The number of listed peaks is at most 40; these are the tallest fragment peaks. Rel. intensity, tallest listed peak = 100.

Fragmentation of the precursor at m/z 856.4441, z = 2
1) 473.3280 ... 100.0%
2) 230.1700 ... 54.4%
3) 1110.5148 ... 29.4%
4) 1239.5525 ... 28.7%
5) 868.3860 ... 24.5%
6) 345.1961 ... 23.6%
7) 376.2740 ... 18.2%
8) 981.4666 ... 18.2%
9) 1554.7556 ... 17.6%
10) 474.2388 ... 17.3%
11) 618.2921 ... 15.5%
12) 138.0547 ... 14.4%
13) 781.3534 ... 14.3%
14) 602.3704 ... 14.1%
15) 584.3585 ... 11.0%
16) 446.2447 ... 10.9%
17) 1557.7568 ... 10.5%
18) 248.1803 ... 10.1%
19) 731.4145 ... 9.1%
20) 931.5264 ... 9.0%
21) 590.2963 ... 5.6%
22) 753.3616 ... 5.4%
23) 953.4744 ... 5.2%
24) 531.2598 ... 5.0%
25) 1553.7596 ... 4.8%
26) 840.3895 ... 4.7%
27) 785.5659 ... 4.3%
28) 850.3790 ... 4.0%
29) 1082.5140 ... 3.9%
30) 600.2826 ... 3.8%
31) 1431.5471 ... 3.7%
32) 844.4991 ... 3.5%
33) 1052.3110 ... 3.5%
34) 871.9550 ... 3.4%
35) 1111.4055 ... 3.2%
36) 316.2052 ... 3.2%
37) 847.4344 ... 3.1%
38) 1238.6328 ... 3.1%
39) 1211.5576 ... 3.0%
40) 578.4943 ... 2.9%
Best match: [TMT6plex]-DEGSYSLEEPK[TMT6plex] (prob. 0.99)
PTMs: a TMT 6/10/11-plex tag on the N-terminus and a TMT 6/10/11-plex tag on K11
Mass error: +1.1 ppm
Backbone bonds with an ion: 10 of 10
Protein: Syndecan-1 (SDC1, P18827)
Location: 282-292
Measured neutral mass: 1710.874 Da
Stretches of unproven order: none
Fragment matches:
230.1700 → whole tag
345.1961 → b1
376.2740 → y1
446.2447 → a2
473.3280 → y2
474.2388 → b2
531.2598 → b3
584.3585 → y3-H2O
590.2963 → a4
600.2826 → b4-H2O
602.3704 → y3
618.2921 → b4
731.4145 → y4
753.3616 → a5
781.3534 → b5
840.3895 → a6
844.4991 → y5
847.4344 → precursor-H2O++
850.3790 → b6-H2O
868.3860 → b6
931.5264 → y6
953.4744 → a7
981.4666 → b7
1082.5140 → a8
1110.5148 → b8
1211.5576 → a9
1238.6328 → y9
1239.5525 → b9

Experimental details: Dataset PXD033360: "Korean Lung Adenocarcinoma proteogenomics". Organism: Homo sapiens. The sample: material: lung tissue; clinical group: never-smoker lung adenocarcinoma without EGFR or ALK alteration; extract: tryptic peptides, high-pH reversed-phase fraction, global proteome; fraction: 7. The protease used was trypsin. The instrument was Q Exactive, and the fragmentation method was HCD.